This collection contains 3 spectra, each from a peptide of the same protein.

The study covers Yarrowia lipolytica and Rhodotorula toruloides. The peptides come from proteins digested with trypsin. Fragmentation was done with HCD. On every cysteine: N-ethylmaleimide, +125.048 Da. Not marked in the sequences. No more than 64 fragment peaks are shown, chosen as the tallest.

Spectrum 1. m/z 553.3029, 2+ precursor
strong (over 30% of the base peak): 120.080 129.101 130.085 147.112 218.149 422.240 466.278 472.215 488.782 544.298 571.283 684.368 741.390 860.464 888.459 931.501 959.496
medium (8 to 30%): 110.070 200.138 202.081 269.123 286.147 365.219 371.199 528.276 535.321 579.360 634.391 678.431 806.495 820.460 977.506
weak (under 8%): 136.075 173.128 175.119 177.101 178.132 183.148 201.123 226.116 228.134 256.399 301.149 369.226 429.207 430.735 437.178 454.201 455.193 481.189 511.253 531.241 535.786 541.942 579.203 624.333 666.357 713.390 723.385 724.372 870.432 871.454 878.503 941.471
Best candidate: ERADVIGFAK
Match probability: 99%
Assignments: imm F at 120.080 | y1-H2O at 129.101 | y1-NH3 at 130.085 | y1 at 147.112 | y2-H2O at 200.138 | y2-NH3 at 201.123 | y2 at 218.149 | b2-NH3 at 269.123 | b2 at 286.147 | y3 at 365.219 | b7++ at 371.199 | y4 at 422.240 | b4-H2O at 454.201 | b4-NH3 at 455.193 | b4 at 472.215 | y9++ at 488.782 | y5 at 535.321 | precursor-H2O++ at 544.298 | b5 at 571.283 | y6 at 634.391 | b6-H2O at 666.357 | b6 at 684.368 | a7 at 713.390 | b7-H2O at 723.385 | b7 at 741.390 | y8 at 820.460 | a8 at 860.464 | b8 at 888.459 | a9 at 931.501 | b9 at 959.496

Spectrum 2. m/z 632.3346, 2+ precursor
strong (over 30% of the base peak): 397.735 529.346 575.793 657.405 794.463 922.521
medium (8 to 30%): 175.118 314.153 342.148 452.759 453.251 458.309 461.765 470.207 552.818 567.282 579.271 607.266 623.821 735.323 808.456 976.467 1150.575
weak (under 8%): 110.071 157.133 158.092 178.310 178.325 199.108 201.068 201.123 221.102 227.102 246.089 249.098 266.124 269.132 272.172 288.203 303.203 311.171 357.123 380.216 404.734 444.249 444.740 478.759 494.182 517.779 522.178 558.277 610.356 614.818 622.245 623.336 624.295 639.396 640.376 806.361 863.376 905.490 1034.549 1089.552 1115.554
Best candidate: ICQHQAGLIR
Match probability: 99%
Assignments: imm H at 110.071 | y1-NH3 at 158.092 | y1 at 175.118 | QH internal at 266.124 | y2 at 288.203 | a2 at 314.153 | b2 at 342.148 | CQ internal at 357.123 | y7++ at 397.735 | y8-NH3++ at 453.251 | y4 at 458.309 | y8++ at 461.765 | b3 at 470.207 | CQH internal at 494.182 | y5 at 529.346 | y9-NH3++ at 567.282 | y9++ at 575.793 | a4 at 579.271 | b4 at 607.266 | CQHQ internal at 622.245 | precursor-NH3++ at 623.821 | y6-NH3 at 640.376 | y6 at 657.405 | b5 at 735.323 | y7 at 794.463 | b6 at 806.361 | b7 at 863.376 | y8-NH3 at 905.490 | y8 at 922.521 | b8 at 976.467 | b9 at 1089.552 | y9 at 1150.575

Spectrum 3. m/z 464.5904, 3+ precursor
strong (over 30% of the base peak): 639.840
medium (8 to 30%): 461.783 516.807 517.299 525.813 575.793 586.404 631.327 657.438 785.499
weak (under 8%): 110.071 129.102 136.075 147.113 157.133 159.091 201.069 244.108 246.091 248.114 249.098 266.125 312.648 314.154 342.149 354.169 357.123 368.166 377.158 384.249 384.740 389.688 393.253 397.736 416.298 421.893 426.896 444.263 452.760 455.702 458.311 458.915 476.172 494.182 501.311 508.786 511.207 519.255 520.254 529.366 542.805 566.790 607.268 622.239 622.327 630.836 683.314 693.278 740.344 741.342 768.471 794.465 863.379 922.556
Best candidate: ICQHQAGLIRK
Match probability: 99%
Assignments: imm H at 110.071 | y1-H2O at 129.102 | y1 at 147.113 | QH internal at 266.125 | a2 at 314.154 | b2 at 342.149 | CQ internal at 357.123 | b5++ at 368.166 | y7-NH3++ at 384.740 | y7++ at 393.253 | y3 at 416.298 | y10+++ at 426.896 | precursor-NH3+++ at 458.915 | y8++ at 461.783 | CQH internal at 494.182 | y9-NH3++ at 517.299 | y9++ at 525.813 | y5 at 586.404 | b4 at 607.268 | CQHQ internal at 622.239 | y10-NH3++ at 631.327 | y10++ at 639.840 | y6 at 657.438 | y7-NH3 at 768.471 | y7 at 785.499 | b7 at 863.379 | y8 at 922.556

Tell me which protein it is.
FGENESH: predicted gene_6.216 protein (FGENESH: predicted gene_6.216, A0A061B553, Rhodotorula toruloides).

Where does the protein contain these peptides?
ICQHQAGLIR (23-32), ICQHQAGLIRK (23-33), ERADVIGFAK (45-54).

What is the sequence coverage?
21 of 56 residues (38%).